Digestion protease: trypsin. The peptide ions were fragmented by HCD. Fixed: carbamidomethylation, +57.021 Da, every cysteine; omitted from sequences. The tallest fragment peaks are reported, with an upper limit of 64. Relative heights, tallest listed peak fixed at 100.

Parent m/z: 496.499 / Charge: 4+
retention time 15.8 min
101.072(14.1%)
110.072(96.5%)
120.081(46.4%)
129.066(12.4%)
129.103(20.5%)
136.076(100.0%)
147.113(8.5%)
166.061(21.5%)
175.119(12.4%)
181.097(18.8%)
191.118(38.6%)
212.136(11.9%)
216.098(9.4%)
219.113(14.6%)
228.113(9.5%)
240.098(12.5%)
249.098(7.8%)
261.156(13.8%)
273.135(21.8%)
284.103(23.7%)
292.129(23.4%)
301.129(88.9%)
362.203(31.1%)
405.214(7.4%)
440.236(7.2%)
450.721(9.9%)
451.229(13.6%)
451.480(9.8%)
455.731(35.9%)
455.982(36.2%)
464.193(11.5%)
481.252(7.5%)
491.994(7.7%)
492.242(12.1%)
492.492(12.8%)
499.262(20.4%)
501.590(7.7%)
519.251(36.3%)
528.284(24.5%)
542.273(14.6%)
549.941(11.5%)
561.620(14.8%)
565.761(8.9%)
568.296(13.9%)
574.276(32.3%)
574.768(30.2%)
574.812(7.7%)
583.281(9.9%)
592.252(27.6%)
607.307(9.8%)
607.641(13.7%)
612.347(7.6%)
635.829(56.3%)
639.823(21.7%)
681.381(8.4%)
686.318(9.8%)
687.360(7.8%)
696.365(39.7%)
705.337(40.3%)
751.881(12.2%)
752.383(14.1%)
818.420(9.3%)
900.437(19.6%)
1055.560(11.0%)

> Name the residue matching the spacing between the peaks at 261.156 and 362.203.
The gap comes to 101.047. The residue that fits is threonine (T), residue mass 101.048.

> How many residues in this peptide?
It has 16 residues.

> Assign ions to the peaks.
101.07 is imm Q | 110.07 is imm H | 129.10 is y1-H2O | 136.08 is imm Y | 147.11 is y1 | 216.10 is int. TGG | 261.16 is y3 | 273.14 is a2 | 292.13 is int. YQ | 301.13 is b2 | 362.20 is y4 | 405.21 is int. YQL | 450.72 is y8++ | 455.73 is y15++++ | 455.98 is y15++++ 13C | 464.19 is b3 | 481.25 is y5-H2O | 491.99 is prec-H2O++++ | 492.24 is prec-NH3++++ | 492.49 is prec-NH3++++ 13C | 499.26 is y5 | 519.25 is y9++ | 542.27 is b8++ | 561.62 is y14+++ | 574.28 is y10-H2O++ | 574.77 is y10-NH3++ | 583.28 is y10++ | 592.25 is b4 | 607.31 is y15+++ | 607.64 is y15+++ 13C | 612.35 is y6 | 639.82 is y11++ | 686.32 is b10++ | 687.36 is y12-H2O++ | 696.37 is y12++ | 705.34 is b5 | 751.88 is y13-NH3++ | 752.38 is y13-NH3++ 13C | 818.42 is b6 | 900.44 is y8

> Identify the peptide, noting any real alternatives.
YHYQLIQHCQIHTGGK (confidence 99%)